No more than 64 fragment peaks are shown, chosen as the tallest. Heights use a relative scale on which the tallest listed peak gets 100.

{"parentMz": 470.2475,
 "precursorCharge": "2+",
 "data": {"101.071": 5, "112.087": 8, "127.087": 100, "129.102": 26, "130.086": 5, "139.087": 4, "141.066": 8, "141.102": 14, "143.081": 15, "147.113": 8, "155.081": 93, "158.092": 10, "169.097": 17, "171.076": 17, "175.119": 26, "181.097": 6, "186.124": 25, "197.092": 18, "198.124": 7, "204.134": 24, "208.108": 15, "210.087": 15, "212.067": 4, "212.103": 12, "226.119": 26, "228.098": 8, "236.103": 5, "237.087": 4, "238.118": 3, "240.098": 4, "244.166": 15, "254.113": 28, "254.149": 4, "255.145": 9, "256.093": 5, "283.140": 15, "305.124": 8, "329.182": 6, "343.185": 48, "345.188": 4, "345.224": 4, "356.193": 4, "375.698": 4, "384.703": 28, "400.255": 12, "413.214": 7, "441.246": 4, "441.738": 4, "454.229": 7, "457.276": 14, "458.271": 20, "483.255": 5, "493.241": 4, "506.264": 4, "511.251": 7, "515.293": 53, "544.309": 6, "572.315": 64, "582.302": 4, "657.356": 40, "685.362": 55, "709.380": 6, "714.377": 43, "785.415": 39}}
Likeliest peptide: GPAGP[Oxidation]SGPVGK
Estimated probability: 90%
Also possible: none
Formula: C40H66N12O14
Theoretical neutral mass: 938.4821 Da
Explained intensity: 54%
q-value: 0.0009
From protein: Collagen alpha-2(I) chain (Col1a2, Q01149)
Protein positions: 1060-1070
Taxon: Mus musculus
Neutral mass: 938.480 Da
Peak annotations: 127.09 a2; 129.10 y1-18; 130.09 y1-17; 141.10 internal PA-28; 143.08 internal GP[Oxidation]-28; 147.11 y1; 155.08 b2; 169.10 internal PA; 171.08 internal GP[Oxidation]; 186.12 y2-18; 198.12 a3; 204.13 y2; 208.11 b3-18; 226.12 b3; 254.15 internal GPV; 255.15 a4; 283.14 b4; 329.18 y7(2+); 400.26 y4; 441.74 y10(2+); 454.23 internal P[Oxidation]SGPV; 457.28 y5; 511.25 internal P[Oxidation]SGPVG; 544.31 y6; 657.36 y7; 714.38 y8; 785.42 y9

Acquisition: The study's record names Homo sapiens and Mus musculus. Recorded for this sample: strain: HEp3; material: tumor xenograft; health: head and neck squamous cell carcinoma; tumor state: proliferative; extract: decellularized ECM-enriched insoluble fraction. The proteins underwent trypsin digestion. Acquired on LTQ Orbitrap Velos.